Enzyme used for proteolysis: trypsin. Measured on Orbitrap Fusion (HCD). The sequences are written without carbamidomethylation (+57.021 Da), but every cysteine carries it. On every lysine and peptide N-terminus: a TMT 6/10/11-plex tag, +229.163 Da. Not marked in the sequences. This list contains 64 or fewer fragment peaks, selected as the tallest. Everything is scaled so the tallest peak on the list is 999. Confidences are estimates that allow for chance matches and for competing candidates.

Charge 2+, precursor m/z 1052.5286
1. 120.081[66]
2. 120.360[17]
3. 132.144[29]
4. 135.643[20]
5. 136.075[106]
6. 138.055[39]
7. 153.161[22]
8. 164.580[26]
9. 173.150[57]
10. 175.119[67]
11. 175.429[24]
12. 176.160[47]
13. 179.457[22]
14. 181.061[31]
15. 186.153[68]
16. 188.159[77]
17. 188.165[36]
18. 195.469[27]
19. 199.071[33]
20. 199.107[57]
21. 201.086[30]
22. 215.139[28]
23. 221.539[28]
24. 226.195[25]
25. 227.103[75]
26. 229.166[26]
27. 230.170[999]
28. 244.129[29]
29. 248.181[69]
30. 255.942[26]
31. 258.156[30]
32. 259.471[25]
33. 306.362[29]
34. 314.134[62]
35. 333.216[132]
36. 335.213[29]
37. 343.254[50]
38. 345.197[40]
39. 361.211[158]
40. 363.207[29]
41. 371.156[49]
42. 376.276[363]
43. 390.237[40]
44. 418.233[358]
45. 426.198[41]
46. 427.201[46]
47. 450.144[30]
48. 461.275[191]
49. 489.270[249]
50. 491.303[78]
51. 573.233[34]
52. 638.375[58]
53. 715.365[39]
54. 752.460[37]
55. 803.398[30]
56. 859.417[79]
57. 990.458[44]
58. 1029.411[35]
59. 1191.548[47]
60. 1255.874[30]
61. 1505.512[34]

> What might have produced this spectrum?
1. MGAPESGMAEYLFDK (99%)

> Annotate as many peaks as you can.
120.081 -> imm(F), 136.075 -> imm(Y), 199.107 -> int. PE-CO, 201.086 -> int. AE, 227.103 -> int. PE, 230.170 -> cleaved tag, 314.134 -> int. PES, 333.216 -> a1, 361.211 -> b1, 371.156 -> int. PESG, 376.276 -> y1, 390.237 -> a2, 418.233 -> b2, 461.275 -> a3, 489.270 -> b3, 491.303 -> y2, 573.233 -> int. PESGMA, 638.375 -> y3, 715.365 -> b5, 859.417 -> b7, 990.458 -> b8

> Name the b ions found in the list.
b1, b2, b3, b5, b7 and b8.

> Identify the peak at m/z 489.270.
The peak at m/z 489.270 comes from b3, that is, the first 3 residues (MGA), charge 1+.

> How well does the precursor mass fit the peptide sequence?
The m/z should be 1052.5284 in theory, so the error is +0.2 ppm.

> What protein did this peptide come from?
Ferritin heavy chain (Fth1, P19132), residues 159 to 173; number of other genes with the same peptide: 2.